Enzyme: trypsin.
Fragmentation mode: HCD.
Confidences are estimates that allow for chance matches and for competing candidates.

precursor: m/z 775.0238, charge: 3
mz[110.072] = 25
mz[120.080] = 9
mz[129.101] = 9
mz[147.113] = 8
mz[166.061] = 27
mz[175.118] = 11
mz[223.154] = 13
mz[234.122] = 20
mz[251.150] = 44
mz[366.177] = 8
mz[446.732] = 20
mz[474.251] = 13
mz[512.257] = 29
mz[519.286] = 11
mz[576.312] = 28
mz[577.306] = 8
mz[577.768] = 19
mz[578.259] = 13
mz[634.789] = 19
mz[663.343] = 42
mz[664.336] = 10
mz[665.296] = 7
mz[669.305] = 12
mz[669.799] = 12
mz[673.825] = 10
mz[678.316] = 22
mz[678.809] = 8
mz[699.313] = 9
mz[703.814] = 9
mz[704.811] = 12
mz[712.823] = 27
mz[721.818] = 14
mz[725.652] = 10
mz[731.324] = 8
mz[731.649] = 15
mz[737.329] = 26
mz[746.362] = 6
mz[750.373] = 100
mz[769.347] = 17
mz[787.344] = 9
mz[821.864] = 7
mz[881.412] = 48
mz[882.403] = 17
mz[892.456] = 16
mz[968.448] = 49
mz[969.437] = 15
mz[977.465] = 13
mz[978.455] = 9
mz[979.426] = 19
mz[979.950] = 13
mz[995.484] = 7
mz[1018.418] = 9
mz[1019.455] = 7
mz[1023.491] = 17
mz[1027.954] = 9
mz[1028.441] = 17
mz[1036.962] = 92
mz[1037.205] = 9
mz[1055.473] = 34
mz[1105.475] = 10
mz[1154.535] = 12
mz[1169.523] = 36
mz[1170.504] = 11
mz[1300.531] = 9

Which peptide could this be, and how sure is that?
  IHDLREQMMNSSMSSGSGSLR (confidence 0.99)

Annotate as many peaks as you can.
175.118 (y1), 519.286 (y5), 576.312 (y6), 663.343 (y7), 750.373 (y8), 881.412 (y9), 968.448 (y10), 1055.473 (y11), 1169.523 (y12), 1300.531 (y13), 979.426 (y18^2+), 1036.962 (y19^2+), 1105.475 (y20^2+), 737.329 (y20^3+), 251.150 (b2), 366.177 (b3), 892.456 (b7), 446.732 (b7^2+), 1023.491 (b8), 512.257 (b8^2+), 1154.535 (b9), 577.768 (b9^2+), 634.789 (b10^2+), 678.316 (b11^2+), 721.818 (b12^2+), 787.344 (b13^2+), 1018.418 (b19^2+), 1027.954 (y19-18^2+), 1028.441 (y19-17^2+), 669.305 (b11-18^2+), 669.799 (b11-17^2+), 712.823 (b12-18^2+), 821.864 (b14-18^2+), 223.154 (a2), 769.347 (precursor-17^3+), 110.072 (Imm-H)